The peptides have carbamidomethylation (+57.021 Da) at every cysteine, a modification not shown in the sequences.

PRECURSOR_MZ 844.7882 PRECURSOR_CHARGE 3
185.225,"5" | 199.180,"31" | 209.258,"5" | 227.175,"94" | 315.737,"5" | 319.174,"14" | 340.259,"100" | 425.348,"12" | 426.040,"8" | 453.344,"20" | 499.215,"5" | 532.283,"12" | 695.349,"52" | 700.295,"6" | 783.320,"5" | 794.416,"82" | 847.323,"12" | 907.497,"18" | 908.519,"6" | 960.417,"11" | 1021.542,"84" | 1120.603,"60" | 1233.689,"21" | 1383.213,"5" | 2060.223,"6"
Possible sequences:
1. ILLIPDASQSNM(+15.99)IVNIVYNVGSR | 99%
Modified residues: oxidation on M12
Calculated mass: 2531.3418 Da
Intensity explained: 89%
Backbone bonds with an ion: 11 of 22
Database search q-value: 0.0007
Protein: Zinc protease (SAMN05444388_1068, A0A1M5PRW3)
Residues: 63-85
Measured neutral mass: 2531.343 Da
Order not shown by the fragments: P5-M12, N19-V20, G21-R23
Ion assignments:
ion	m/z
y3	319.17
y5	532.28
y6	695.35
y7	794.42
y8	907.50
y9	1021.54
y10	1120.60
y11	1233.69
b2	227.18
b3	340.26
b4	453.34
a2	199.18
a4	425.35
PDASQ internal	499.22

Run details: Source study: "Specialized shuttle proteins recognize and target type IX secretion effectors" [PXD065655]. Sampled organism(s): Flavobacterium johnsoniae. The sample: strain: CJ1827 (streptomycin-resistant derivative of ATCC 17061); material: cell lysate; medium: Casitone Yeast Extract (CYE); extract: anti-GFP co-immunoprecipitation after DSSO cross-linking. The proteins were cleaved with trypsin. The peptides were measured on Q Exactive Plus. These are deconvoluted peaks, so an ion of higher charge, the precursor included, can appear at its 1+ m/z.